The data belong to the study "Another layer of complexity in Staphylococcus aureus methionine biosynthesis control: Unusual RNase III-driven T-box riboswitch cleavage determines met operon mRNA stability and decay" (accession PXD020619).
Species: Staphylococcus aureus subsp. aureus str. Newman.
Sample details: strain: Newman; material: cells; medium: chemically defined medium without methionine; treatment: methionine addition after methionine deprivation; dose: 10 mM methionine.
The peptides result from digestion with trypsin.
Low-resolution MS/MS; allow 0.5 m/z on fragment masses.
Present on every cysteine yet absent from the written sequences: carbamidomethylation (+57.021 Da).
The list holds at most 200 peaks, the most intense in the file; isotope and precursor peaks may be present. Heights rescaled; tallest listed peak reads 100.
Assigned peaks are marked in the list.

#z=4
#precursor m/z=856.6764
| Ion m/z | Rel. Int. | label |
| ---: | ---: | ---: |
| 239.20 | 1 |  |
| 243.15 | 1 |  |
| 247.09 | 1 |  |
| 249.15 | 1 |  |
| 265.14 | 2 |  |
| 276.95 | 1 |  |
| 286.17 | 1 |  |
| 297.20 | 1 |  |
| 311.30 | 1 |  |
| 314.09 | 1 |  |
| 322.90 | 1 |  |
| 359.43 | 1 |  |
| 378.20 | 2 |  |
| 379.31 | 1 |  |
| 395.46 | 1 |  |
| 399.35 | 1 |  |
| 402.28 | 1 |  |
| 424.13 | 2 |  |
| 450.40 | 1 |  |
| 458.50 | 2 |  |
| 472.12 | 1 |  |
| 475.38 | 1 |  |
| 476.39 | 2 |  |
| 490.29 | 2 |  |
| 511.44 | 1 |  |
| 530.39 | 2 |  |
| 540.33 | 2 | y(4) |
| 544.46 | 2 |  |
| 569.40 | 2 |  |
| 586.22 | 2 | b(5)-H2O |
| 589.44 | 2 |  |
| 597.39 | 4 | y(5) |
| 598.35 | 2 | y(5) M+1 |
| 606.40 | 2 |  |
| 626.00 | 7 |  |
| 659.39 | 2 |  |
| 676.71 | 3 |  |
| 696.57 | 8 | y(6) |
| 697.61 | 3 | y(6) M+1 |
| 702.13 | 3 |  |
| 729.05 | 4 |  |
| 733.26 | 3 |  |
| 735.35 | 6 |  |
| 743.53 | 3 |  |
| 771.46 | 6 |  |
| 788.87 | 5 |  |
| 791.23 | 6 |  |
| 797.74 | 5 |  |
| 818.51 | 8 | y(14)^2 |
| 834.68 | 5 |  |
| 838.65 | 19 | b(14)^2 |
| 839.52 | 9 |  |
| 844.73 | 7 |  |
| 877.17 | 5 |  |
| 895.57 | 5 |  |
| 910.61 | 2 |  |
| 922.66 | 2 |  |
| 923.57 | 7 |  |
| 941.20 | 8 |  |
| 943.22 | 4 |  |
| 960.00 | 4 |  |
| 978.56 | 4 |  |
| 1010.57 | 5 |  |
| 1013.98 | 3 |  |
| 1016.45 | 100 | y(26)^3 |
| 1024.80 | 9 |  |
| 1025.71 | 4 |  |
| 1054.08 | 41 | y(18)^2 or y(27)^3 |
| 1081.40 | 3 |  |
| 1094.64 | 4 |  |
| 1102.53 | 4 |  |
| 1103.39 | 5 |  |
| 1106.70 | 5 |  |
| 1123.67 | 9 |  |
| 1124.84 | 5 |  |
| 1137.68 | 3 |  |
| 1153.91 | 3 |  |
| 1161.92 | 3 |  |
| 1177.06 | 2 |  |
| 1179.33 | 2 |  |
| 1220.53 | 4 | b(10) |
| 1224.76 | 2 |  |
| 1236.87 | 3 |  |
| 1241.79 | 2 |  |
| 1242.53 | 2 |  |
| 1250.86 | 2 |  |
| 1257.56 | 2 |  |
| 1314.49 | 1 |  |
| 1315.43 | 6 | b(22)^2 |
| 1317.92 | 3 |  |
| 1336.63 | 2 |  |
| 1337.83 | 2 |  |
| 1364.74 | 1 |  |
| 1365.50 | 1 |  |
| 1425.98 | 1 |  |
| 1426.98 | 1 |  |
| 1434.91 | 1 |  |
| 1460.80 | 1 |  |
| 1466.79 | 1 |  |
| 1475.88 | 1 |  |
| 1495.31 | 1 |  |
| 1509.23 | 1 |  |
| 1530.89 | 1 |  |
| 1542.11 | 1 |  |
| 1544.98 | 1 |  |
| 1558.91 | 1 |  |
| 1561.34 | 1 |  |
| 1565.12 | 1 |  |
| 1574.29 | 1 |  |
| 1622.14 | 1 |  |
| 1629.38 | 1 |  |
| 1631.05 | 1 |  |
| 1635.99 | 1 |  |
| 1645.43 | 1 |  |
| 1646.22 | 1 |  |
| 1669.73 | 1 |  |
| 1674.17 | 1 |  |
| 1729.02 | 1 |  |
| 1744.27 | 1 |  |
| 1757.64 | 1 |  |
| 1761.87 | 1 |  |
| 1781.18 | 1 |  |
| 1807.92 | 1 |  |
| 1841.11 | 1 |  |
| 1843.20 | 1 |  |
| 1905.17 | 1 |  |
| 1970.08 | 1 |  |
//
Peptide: TYLPEGPK[Label:13C(6)15N(2)]YYPDDQISDHPEQFVVGEIIR[Label:13C(6)15N(4)]
Assignment confidence: 0.99
PTMs: a heavy SILAC label on K8 and a heavy SILAC label on R29 | Formula: C144[13C]12H229N31[15N]6O49 | Theoretical neutral mass: 3422.6790 Da | Organism: Staphylococcus aureus | Precursor neutral mass: 3422.676 Da | Residues the ladder does not order: T1-L3, P4-Y10, P11-Q14, S16-F22, E26-R29